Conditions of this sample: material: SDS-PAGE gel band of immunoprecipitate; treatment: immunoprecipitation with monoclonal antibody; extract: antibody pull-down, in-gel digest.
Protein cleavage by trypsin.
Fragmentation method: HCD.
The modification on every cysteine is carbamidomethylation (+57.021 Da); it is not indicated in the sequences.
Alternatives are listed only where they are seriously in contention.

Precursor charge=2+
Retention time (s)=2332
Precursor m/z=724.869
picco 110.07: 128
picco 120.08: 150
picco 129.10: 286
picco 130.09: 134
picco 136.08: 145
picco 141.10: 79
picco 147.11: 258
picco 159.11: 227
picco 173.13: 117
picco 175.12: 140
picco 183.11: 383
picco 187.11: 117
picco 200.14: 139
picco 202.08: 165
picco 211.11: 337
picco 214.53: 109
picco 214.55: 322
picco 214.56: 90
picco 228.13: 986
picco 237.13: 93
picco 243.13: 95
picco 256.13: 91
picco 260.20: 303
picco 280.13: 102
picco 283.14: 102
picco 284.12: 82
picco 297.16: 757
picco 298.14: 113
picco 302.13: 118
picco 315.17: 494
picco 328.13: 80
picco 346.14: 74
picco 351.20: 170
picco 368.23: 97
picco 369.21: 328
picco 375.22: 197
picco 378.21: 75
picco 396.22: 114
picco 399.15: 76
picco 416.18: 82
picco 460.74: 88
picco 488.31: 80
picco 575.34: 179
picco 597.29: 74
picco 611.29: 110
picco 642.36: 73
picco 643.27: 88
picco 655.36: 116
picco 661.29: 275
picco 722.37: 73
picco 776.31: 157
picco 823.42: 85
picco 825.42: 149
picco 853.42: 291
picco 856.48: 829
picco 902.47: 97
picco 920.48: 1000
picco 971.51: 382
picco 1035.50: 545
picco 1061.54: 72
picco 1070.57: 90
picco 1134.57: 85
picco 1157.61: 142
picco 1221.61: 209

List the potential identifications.
LNSVDPTM[+15.9949]SIDLK
Posterior probability: 99%
Close rivals: n/a

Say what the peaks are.
y1-H2O (129.10) | y1-NH3 (130.09) | y1 (147.11) | internal SV-CO (159.11) | internal SV (187.11) | a2 (200.14) | internal NS (202.08) | b2-NH3 (211.11) | b2 (228.13) | y2 (260.20) | internal SVD-H2O (284.12) | b3-H2O (297.16) | b3-NH3 (298.14) | internal SVD (302.13) | b3 (315.17) | internal PTM[+15.9949]-H2O (328.13) | internal PTM[+15.9949] (346.14) | y3 (375.22) | b4-H2O (396.22) | internal NSVD (416.18) | y8²⁺ (460.74) | y4 (488.31) | y5 (575.34) | internal PTM[+15.9949]SID (661.29) | y6 (722.37) | y7 (823.42) | y8-CH4SO (856.48) | y8-H2O (902.47) | y8 (920.48) | y9-CH4SO (971.51) | y9 (1035.50) | y10-CH4SO (1070.57) | y10 (1134.57) | y11-CH4SO (1157.61) | y11 (1221.61)

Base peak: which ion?
The signal at m/z 920.48 is annotated y8: the last 8 residues (PTMSIDLK), charge 1+.